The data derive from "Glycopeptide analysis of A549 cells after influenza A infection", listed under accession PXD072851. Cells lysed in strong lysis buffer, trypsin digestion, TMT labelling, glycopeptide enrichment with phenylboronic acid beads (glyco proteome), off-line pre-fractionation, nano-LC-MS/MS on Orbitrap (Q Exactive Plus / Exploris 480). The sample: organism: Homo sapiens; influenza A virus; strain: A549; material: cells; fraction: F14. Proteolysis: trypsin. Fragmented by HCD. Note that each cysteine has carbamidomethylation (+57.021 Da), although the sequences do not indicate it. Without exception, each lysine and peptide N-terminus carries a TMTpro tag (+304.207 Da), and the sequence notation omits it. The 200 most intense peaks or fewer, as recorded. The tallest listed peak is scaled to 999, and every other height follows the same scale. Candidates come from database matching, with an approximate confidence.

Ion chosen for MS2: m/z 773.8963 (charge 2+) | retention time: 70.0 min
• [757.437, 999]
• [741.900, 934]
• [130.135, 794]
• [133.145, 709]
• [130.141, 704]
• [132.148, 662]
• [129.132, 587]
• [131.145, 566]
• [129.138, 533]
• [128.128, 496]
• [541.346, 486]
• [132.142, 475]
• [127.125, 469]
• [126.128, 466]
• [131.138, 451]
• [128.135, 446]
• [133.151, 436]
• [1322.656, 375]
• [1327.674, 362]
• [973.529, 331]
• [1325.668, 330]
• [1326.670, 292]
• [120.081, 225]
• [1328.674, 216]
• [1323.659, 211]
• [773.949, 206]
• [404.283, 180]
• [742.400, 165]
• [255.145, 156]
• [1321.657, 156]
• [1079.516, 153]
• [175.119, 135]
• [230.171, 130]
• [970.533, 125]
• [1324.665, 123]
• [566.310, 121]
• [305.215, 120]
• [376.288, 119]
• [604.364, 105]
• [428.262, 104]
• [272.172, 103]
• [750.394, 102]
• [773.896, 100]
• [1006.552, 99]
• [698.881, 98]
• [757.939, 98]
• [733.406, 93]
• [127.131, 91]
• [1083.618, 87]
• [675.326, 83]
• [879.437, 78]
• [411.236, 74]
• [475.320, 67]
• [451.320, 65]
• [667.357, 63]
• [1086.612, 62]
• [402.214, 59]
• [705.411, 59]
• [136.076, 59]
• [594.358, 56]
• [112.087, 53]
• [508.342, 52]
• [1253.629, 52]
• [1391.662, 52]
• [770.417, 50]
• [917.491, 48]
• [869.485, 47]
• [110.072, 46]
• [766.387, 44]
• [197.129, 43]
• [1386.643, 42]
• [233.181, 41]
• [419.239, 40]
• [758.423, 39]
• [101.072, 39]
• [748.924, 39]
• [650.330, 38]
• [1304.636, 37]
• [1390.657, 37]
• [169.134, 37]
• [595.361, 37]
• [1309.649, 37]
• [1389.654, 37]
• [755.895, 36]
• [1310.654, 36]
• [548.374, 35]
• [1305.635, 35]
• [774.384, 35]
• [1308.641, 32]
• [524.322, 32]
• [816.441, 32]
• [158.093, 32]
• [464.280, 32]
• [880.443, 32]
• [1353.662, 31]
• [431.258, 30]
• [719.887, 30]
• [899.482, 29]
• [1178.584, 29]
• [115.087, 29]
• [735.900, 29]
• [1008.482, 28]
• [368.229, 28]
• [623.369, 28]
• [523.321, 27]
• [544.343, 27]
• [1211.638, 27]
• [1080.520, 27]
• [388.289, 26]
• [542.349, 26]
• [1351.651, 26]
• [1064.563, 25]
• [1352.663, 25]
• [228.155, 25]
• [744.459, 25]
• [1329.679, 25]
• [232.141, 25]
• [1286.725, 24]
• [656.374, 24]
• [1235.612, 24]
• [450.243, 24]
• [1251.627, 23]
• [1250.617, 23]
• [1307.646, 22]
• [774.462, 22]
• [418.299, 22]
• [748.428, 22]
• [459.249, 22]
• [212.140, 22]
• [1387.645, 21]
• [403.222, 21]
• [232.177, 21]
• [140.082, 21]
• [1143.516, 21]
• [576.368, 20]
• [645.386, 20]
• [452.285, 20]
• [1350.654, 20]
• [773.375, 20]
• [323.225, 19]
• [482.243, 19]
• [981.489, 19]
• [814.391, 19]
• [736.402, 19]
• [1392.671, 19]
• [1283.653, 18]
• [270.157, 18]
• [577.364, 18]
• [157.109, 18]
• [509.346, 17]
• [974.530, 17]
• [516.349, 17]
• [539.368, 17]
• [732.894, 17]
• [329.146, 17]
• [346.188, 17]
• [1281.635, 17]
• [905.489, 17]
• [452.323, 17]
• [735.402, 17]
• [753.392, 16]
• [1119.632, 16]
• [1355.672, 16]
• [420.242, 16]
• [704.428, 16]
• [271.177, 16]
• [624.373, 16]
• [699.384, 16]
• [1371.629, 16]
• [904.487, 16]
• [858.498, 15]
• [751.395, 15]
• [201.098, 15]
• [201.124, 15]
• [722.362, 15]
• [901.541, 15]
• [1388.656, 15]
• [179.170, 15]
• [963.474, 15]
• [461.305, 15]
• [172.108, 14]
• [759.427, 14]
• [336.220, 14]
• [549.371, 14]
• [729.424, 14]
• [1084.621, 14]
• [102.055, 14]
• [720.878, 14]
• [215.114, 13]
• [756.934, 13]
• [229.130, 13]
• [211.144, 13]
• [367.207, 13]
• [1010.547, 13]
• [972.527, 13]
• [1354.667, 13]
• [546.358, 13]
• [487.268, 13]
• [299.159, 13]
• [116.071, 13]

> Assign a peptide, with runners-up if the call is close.
VAEEM[+15.9949]TFFPR
ID confidence: 99%

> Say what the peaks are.
immonium E: 102.06
immonium R-NH3: 112.09
immonium F: 120.08
reporter ion: 126.13
reporter ion: 127.13
reporter ion: 127.13
reporter ion: 128.13
reporter ion: 128.14
reporter ion: 129.13
reporter ion: 129.14
reporter ion: 130.14
reporter ion: 130.14
reporter ion: 131.14
reporter ion: 131.15
reporter ion: 132.14
reporter ion: 132.15
reporter ion: 133.15
reporter ion: 133.15
y1-H2O: 157.11
y1-NH3: 158.09
y1: 175.12
y2-NH3: 255.15
y2: 272.17
cleaved tag: 305.22
a1: 376.29
y3-NH3: 402.21
b1: 404.28
y3: 419.24
y3 isotope: 420.24
b2: 475.32
y4: 566.31
a3: 576.37
b3: 604.36
y5-NH3: 650.33
y5: 667.36
a4: 705.41
b4: 733.41
parent-CH4SO²⁺: 741.90
parent-CH4SO²⁺ isotope: 742.40
y6-CH4SO: 750.39
y6-CH4SO isotope: 751.40
parent²⁺: 773.90
y6: 814.39
b5-CH4SO: 816.44
y7-CH4SO: 879.44
y7-CH4SO isotope: 880.44
b6-CH4SO: 917.49
b6-H2O: 963.47
b6: 981.49
y8-CH4SO: 1008.48
b7-CH4SO: 1064.56
y9-CH4SO: 1079.52
y9-CH4SO isotope: 1080.52
y9: 1143.52

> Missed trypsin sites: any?
No missed cleavages.

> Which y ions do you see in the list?
y1, y2, y3, y4, y5, y6 and y9.

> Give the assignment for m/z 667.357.
The m/z 667.357 peak is y5, meaning the last 5 residues (TFFPR), charge 1+.